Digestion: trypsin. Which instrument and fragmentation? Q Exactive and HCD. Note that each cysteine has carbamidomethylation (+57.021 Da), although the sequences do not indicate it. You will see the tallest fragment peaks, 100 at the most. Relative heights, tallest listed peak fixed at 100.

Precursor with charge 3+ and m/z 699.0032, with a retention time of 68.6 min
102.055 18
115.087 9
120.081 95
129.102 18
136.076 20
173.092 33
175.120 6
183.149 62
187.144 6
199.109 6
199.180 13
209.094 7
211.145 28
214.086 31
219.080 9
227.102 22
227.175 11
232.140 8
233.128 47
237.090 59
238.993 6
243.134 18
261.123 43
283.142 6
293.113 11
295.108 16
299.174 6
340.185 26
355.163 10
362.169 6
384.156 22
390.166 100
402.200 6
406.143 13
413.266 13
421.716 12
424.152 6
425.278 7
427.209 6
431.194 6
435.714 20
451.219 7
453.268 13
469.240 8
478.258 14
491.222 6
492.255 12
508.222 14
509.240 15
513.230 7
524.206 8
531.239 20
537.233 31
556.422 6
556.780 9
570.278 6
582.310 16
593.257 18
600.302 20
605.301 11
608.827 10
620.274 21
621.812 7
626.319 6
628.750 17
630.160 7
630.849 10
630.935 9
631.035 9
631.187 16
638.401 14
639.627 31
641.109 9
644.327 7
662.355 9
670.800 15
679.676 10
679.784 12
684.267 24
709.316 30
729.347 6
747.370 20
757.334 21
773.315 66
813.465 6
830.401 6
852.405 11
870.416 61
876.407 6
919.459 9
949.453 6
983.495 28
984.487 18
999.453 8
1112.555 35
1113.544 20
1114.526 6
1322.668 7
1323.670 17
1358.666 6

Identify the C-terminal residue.
Alanine, A.

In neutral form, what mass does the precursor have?
Applying (m/z − 1.00728) × 3 yields 2093.988 Da.

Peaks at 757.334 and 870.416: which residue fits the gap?
The peaks are 113.082 apart, matching leucine or isoleucine (L/I) with residue mass 113.084.

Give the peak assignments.
- 237.090: y2
- 384.156: y3
- 773.315: y6
- 402.200: b4
- 531.239: b5
- 757.334: b7
- 870.416: b8
- 435.714: b8++
- 983.495: b9
- 492.255: b9++
- 1112.555: b10
- 556.780: b10++
- 605.301: b11++
- 1322.668: b12
- 173.092: y2-CH4SO
- 219.080: y2-H2O
- 709.316: y6-CH4SO
- 919.459: y8-CH4SO
- 513.230: b5-H2O
- 852.405: b8-H2O
- 340.185: int(PEL)
- 390.166: int(PYE)
- 406.143: int(EFM(ox)-H2O)
- 424.152: int(EFM(ox))
- 453.268: int(PELL)
- 537.233: int(PYEF)
- 582.310: int(PELLE)
- 600.302: int(PIPYE)
- 684.267: int(PYEFM(ox))
- 747.370: int(PIPYEF)
- 102.055: imm. E
- 120.081: imm. F
- 136.076: imm. Y

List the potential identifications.
TN(deam)GKEPELLEPIPYEFM(ox)A [fairly high, 95%]